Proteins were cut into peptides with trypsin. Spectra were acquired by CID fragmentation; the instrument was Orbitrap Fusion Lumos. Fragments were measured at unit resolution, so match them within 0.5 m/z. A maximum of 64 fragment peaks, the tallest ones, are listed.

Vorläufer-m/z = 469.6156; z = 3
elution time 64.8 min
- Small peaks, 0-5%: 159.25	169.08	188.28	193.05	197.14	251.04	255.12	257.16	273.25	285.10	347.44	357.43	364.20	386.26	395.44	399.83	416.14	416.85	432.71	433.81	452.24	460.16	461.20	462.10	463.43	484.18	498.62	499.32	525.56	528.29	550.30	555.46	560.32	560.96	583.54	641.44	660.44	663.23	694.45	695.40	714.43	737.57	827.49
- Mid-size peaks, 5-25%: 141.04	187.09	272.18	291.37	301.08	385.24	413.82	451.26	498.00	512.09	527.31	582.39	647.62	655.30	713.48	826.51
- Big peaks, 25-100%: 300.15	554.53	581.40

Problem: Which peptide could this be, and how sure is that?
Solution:
  LWYLHLPVPIR, confident, 99%

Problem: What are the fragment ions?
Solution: y9++ at 554.53, b2 at 300.15, y5 at 581.40, a2 at 272.18, y3 at 385.24, b6++ at 413.82, y10++ at 647.62, y5 iso1 at 582.39, b5 at 713.48, y5++ at 291.37, b6 at 826.51, b8++ at 512.09, y3 iso1 at 386.26, b5++ at 357.43, y6 at 694.45, b5 iso1 at 714.43, b6 iso1 at 827.49